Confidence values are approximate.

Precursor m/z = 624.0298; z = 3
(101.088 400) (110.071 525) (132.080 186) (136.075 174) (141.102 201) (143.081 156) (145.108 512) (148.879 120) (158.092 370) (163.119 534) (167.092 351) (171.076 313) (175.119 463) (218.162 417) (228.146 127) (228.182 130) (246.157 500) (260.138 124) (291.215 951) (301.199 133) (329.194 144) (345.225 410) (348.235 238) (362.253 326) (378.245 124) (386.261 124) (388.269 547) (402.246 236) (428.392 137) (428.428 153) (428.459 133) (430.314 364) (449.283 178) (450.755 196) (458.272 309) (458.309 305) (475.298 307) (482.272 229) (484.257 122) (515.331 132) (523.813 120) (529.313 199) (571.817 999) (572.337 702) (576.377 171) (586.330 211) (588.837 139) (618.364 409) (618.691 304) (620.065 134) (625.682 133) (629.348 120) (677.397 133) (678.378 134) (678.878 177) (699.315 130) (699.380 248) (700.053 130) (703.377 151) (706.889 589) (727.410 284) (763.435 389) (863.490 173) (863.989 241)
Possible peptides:
1) [iTRAQ4plex]-TVIGPDGHK[iTRAQ4plex]E[Carbamidomethyl]VTK[iTRAQ4plex] | tentative
Assignments: [(291.215, "y1"), (572.337, "y7++"), (706.889, "y10++"), (110.071, "imm H"), (145.108, "whole tag"), (246.157, "b1"), (218.162, "a1"), (345.225, "b2"), (763.435, "y11++"), (430.314, "a3"), (475.298, "y5++"), (458.309, "b3"), (727.410, "b6"), (678.878, "y9++ M+1"), (588.837, "b9-NH3++"), (678.378, "y9++"), (677.397, "y4"), (515.331, "b4")]

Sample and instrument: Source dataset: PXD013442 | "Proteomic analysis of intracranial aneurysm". Source organism: Homo sapiens. The study examines the proteomic basis of intracranial aneurysm formation, rupture and subsequent cerebral vasospasm. Pooled brain vessel tissue and serum from three patient subgroups with intracranial aneurysm and a control group without cerebrovascular disorder were compared by iTRAQ labelling, with each run holding all four groups. The sample: material: brain vessel tissue; groups in itraq mix: control and three intracranial aneurysm subgroups (pooled). Proteins were proteolysed with trypsin. The spectra come from LTQ Orbitrap, and fragmentation was by HCD.